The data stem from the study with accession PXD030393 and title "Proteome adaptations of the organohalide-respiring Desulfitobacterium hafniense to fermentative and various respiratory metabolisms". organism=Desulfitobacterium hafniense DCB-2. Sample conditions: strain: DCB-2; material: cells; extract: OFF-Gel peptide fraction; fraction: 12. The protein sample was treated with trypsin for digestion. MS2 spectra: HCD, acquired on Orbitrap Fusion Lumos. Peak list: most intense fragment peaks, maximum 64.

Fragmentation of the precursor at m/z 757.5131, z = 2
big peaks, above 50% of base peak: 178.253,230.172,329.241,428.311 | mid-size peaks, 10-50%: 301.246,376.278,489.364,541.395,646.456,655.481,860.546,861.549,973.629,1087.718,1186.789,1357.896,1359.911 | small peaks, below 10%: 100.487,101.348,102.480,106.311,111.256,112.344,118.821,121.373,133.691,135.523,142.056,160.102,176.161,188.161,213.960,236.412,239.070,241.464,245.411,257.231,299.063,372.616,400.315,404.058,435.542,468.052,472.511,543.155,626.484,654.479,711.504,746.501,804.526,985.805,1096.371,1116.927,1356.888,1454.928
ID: [TMT6plex]-VVLLGGTGVLK[TMT6plex]
Estimated probability: 0.99
Formula: C65[13C]8H130N14[15N]2O17
Precursor mass error: +7.1 ppm
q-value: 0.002
From protein: N-acetylmuramoyl-L-alanine amidase (Dhaf_2674, B8FW88)
Residues: 106-116
Observed mass: 1513.012 Da
Order not fixed by the main ion series: T7-V9
Assigned peaks:
* 230.172 = cleaved tag
* 428.311 = b2
* 329.241 = b1
* 301.246 = a1
* 541.395 = b3
* 376.278 = y1
* 860.546 = y7
* 489.364 = y2
* 973.629 = y8
* 654.479 = b4
* 626.484 = a4
* 400.315 = a2
* 711.504 = b5
* 746.501 = y5